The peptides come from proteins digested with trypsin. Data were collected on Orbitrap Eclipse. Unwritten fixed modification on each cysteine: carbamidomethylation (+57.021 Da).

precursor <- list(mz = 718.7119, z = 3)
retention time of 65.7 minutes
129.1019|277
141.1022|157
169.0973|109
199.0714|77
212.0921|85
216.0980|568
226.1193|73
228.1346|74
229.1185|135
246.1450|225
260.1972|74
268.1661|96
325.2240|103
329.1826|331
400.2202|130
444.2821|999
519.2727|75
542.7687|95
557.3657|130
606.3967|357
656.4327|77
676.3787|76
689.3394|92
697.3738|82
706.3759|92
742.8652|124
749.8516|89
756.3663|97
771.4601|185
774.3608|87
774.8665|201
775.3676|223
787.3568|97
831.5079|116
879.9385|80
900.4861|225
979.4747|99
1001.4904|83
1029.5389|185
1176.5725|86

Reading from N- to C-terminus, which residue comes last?
K (lysine).

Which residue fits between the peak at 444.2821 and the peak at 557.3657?
The gap is 113.0836, which matches leucine or isoleucine (L/I), residue mass 113.0841.

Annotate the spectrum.
260.1972 [y2], 444.2821 [y4], 557.3657 [y5], 656.4327 [y6], 771.4601 [y7], 1029.5389 [y9], 1176.5725 [y10], 774.8665 [y13++], 879.9385 [y15++], 169.0973 [b2], 268.1661 [b3], 606.3967 [b6], 831.5079 [b8], 749.8516 [b13++], 129.1019 [y1-H2O], 742.8652 [y13-CH4SO++], 141.1022 [a2], 697.3738 [p-CH4SO+++], 226.1193 [int(PQ)], 325.2240 [int(PVK)], 775.3676 [y13++ iso1]

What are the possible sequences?
  APVKPLPQM[Oxidation]M[Oxidation]EEDVIPSLK	almost certain, 99%

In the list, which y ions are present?
y2, y4, y5, y6, y7, y9, y10, y13 and y15.

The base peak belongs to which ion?
The peak at m/z 444.2821 is the ion y4, which here means the last 4 residues (PSLK), charge 1+.

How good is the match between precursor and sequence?
The computed m/z is 718.7110; the error is therefore +1.2 ppm.